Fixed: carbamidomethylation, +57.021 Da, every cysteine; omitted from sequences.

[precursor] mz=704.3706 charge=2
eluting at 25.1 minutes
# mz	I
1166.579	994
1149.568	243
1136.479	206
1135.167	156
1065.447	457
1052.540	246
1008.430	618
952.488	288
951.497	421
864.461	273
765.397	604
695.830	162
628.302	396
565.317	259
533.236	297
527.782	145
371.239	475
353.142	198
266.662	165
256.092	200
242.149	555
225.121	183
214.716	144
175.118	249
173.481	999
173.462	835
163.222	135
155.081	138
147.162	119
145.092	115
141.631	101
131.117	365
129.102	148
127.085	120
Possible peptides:
#1 LQNTSVAEGHPVR - 99%
Formula: C59H98N20O20
Calculated mass: 1406.7266 Da
Error: +0.0 ppm
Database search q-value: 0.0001
Protein match: Palladin isoform X4 (ROHU_027557, A0A498MDT9)
Precursor neutral mass: 1406.727 Da
Stretches of unproven order: L1-Q2, A7-E8, G9-H10, P11-V12
Peak identities: y11 at 1166.579, y7 at 765.397, b2 at 242.149, y3 at 371.239, y9 at 951.497, y8 at 864.461, y5 at 565.317, y1 at 175.118, y10 at 1052.540, y11-NH3 at 1149.568, b2-NH3 at 225.121

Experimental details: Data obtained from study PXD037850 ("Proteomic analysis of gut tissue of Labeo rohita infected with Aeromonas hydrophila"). The sample under study is from Labeo rohita. Experimental condition: material: intestine tissue; treatment: vehicle (PBS injection); time: 48 hours post infection. enzyme=trypsin. The spectra come from Orbitrap Fusion, and fragmentation was by HCD.